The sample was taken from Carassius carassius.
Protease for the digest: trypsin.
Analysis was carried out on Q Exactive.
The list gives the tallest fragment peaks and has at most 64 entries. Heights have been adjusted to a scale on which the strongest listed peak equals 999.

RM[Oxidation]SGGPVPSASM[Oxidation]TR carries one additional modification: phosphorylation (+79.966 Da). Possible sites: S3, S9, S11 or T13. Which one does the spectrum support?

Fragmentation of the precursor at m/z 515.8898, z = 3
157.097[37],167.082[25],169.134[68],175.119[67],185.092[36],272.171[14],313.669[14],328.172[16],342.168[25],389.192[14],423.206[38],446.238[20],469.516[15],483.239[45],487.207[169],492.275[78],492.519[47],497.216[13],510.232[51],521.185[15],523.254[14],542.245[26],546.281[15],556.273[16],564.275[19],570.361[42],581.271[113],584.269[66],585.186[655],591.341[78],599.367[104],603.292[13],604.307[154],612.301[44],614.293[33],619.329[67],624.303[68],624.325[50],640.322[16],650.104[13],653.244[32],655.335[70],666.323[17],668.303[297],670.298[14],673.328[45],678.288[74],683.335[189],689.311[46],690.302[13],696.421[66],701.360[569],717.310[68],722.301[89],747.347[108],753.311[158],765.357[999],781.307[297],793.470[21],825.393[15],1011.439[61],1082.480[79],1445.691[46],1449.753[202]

The fragment evidence, b5 at 585.186, y6 at 668.303 and y7 at 765.357, agrees with S3 but not with S9. With the modification on S3 there is a fit to b5 at 585.186, y6 at 668.303 and y7 at 765.357; with it on S11 there is not. With the modification on S3 there is a fit to b5 at 585.186, y6 at 668.303 and y7 at 765.357; with it on T13 there is not. S3 bears the modification, and the peptide is RM[Oxidation]S[Phospho]GGPVPSASM[Oxidation]TR.

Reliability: confident, 99%
Assignments: int. PS-CO = 157.097, int. PS-H2O = 167.082, y1 = 175.119, int. PS = 185.092, b7-H3PO4++ = 342.168, y3 = 423.206, y4-CH4SO = 446.238, b5-H3PO4 = 487.207, y4 = 510.232, b5-CH4SO = 521.185, y5 = 581.271, b5 = 585.186, y6-CH4SO = 604.307, y6 = 668.303, b7-H3PO4 = 683.335, y7-CH4SO = 701.360, b7-CH4SO = 717.310, y7-H2O = 747.347, a7 = 753.311, y7 = 765.357, b7 = 781.307